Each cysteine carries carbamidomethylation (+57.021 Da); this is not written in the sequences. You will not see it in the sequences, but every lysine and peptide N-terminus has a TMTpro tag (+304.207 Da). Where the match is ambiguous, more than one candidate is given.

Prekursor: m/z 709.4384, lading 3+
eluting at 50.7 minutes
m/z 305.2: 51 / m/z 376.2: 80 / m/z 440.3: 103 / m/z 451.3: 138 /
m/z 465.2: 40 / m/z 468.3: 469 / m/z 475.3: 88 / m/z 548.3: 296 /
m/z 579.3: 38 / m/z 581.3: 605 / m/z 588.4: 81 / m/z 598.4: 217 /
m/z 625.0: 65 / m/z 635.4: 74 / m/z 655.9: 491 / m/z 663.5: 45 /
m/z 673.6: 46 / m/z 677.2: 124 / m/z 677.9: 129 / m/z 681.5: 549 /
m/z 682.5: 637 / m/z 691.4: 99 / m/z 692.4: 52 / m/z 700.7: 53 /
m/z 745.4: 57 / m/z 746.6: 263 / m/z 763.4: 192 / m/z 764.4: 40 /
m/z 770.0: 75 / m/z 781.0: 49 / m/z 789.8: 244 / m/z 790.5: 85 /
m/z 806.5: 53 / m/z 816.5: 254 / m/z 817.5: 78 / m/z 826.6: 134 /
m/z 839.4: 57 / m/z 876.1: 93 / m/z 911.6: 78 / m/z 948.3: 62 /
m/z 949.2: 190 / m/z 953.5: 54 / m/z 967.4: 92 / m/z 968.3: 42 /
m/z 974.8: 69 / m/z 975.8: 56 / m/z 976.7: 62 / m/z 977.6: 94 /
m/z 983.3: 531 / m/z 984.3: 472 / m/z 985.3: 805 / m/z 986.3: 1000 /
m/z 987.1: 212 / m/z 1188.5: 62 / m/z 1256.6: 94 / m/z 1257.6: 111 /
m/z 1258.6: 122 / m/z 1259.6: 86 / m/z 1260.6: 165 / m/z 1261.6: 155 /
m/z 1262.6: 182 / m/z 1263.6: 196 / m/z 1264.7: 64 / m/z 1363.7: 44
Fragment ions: 451.3 [y1 +K], 548.3 [y2 +P], 635.4 [y3 +S], 763.4 [y4 +Q], 655.9 [y6^2 +KD], 770.0 [y8^2 +ID], 826.6 [y9^2 +L], 876.1 [y10^2 +V], 376.2 [b1 +A], 475.3 [b2 +V], 588.4 [b3 +L], 816.5 [b5 +ID], 625.0 [b6^2 +K], 1363.7 [b7 +D], 682.5 [b7^2], 746.6 [b8^2 +Q], 789.8 [b9^2 +S], 745.4 [y4-H2O], 781.0 [b9-H2O^2], 764.4 [y4 isotope], 817.5 [b5 isotope]
Proposed sequence: AVLIDKDQSPK (confident, 99%)
Modified residues: only the fixed ones | Formula: C77[13C]21H167N17[15N]6O27 | Theoretical neutral mass: 2125.2928 Da | Mass error: +0.2 ppm | Intensity explained: 31% | Bond coverage: 9 of 10 | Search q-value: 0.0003 | Source protein: 3-hydroxyisobutyryl-CoA hydrolase, mitochondrial (HIBCH, Q6NVY1) | Organism: Homo sapiens | Order not fixed by the main ion series: I4-D5

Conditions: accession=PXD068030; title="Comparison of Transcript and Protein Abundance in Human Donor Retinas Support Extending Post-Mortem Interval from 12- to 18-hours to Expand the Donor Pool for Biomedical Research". The material is from Homo sapiens. Recorded for this sample: material: retina (macular punch inferior to fovea); mixed in multiplex: post-mortem interval 12 h and 18 h, 7 donors; fraction: high pH fraction 32% acetonitrile. The proteins underwent trypsin digestion. Tandem mass spectra were obtained on Orbitrap Eclipse by means of CID fragmentation. The fragment scans are low resolution (about ±0.5 m/z).